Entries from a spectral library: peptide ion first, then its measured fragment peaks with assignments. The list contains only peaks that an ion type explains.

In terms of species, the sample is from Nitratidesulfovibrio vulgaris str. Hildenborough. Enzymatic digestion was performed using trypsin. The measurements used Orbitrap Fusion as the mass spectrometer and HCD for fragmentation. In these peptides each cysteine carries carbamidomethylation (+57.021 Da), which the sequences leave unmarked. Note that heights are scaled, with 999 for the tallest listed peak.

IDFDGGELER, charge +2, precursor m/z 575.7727
102.056 144 immonium E
120.081 457 immonium F
175.120 157 y1
201.124 323 a2
229.119 468 b2
300.157 149 internal GEL
417.248 103 y3
603.312 136 y5
660.334 964 y6
775.362 686 y7
922.431 999 y8
1019.448 65 y9-H2O
1037.457 825 y9
Confidence: 0.99

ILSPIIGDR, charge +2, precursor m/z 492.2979
157.098 53 internal SP-CO
158.093 11 y1-NH3
175.120 194 y1
183.150 119 internal PI-CO
185.093 49 internal SP
199.181 505 a2
201.124 45 internal LS
211.145 70 internal PI
227.176 303 b2
280.167 50 internal LSP-H2O
298.177 76 internal LSP
314.208 65 b3
324.229 21 internal PII
335.699 220 y6++
347.168 141 y3
370.210 71 y7-H2O++
379.215 40 y7++
383.267 19 a4
411.261 32 b4
443.227 41 y4-NH3
460.253 365 y4
573.338 197 y5
653.361 11 y6-NH3
670.391 581 y6
739.416 54 y7-H2O
740.401 34 y7-NH3
757.423 999 y7
852.497 11 y8-H2O
870.508 203 y8
Confidence: 0.99

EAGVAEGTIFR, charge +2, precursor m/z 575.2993
102.055 21 a1
129.103 201 internal GV-CO
157.098 25 internal GV
173.093 131 a2
175.119 69 y1
183.077 148 b2-H2O
201.088 93 b2
228.135 55 internal AGV
240.099 24 b3-H2O
258.110 145 b3
305.162 22 y2-NH3
322.189 41 y2
329.183 76 a4
339.168 134 b4-H2O
357.178 14 b4
410.205 50 b5-H2O
435.274 22 y3
536.321 55 y4
593.344 440 y5
704.375 46 y6-H2O
722.386 407 y6
775.415 45 y7-H2O
793.424 999 y7
892.493 59 y8
949.515 314 y9
Confidence: 0.99

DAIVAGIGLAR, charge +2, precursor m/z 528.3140
143.119 34 internal VA-CO
159.077 82 a2
171.114 35 internal VA
175.120 83 y1
185.166 88 internal IV-CO
187.072 216 b2
213.161 55 internal IV
228.134 16 internal VAG
229.131 10 y2-NH3
246.158 31 y2
272.162 50 a3
284.197 11 internal AIV
299.172 11 internal AGIG
300.157 429 b3
359.242 39 y3
399.225 72 b4
416.263 159 y4
442.267 28 a5
470.263 15 b5
569.343 26 y6-NH3
586.370 602 y6
640.380 10 y7-NH3
657.407 999 y7
756.476 937 y8
869.562 78 y9
Confidence: 0.99

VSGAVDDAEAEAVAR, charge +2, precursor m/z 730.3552
226.120 142 b3-H2O
244.130 102 b3
287.172 118 a4
315.168 207 b4
616.343 126 y6
745.391 106 y7
816.420 131 y8
931.452 167 y9
1046.483 999 y10
1145.556 326 y11
1273.620 129 y13
Confidence: 0.99